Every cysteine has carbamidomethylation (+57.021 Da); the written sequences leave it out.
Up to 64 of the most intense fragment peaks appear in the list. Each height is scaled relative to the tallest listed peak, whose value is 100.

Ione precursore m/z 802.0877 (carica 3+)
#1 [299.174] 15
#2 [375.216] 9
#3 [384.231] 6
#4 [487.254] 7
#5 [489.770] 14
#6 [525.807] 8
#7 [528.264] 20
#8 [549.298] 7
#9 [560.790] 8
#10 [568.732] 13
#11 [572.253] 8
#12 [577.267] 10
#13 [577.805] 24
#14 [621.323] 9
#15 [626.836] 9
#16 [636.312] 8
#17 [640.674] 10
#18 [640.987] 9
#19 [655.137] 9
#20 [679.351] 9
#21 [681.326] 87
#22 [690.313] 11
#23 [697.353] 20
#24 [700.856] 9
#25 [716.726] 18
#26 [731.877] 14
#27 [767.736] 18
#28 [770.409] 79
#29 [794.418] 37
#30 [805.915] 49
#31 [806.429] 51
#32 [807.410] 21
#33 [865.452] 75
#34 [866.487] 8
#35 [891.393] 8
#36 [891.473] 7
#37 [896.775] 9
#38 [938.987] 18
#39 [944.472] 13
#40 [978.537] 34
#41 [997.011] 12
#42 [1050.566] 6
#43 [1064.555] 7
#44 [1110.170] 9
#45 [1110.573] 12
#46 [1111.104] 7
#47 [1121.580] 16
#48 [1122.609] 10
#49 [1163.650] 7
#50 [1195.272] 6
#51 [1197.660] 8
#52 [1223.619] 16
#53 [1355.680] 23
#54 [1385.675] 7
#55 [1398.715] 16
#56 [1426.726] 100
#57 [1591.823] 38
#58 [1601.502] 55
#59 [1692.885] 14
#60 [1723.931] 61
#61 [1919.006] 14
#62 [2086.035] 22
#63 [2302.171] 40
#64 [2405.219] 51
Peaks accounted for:
b15: 1426.726
y8: 681.326
b16(2+): 770.409
y10: 865.452
b18: 1723.931
b17(2+): 805.915
y9: 794.418
y11: 978.537
b11(2+): 577.805
b14: 1355.680
b5: 528.264
y21(2+): 938.987
b24(2+): 1121.580
a15: 1398.715
b12-H2O: 1223.619
int GGAI: 299.174
y11(2+): 489.770
y19: 1692.885
y24(2+): 1110.573
b12(2+): 621.323
b22(2+): 1064.555
y6: 487.254
Possible sequences:
#1 ALDLDPSKTNVSGGAIALGHPLGGSG - 0.99
Molecular formula: C103H170N30O36
Calculated monoisotopic mass: 2403.2394 Da
Mass error: +0.8 ppm
Matched intensity: 54%
Cleavages seen: 13 of 25
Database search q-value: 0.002
From protein: 3-ketoacyl-CoA thiolase, mitochondrial (Acaa2, Q8BWT1)
Position in protein: 333-358
Termini: one end was not made by the enzyme

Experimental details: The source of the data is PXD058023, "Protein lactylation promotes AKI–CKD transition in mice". The sample was prepared from Mus musculus. Sample details: material: kidney. For digestion, trypsin was used. Acquired on timsTOF Pro. Charge deconvolution was applied to those fragments whose charge was readable.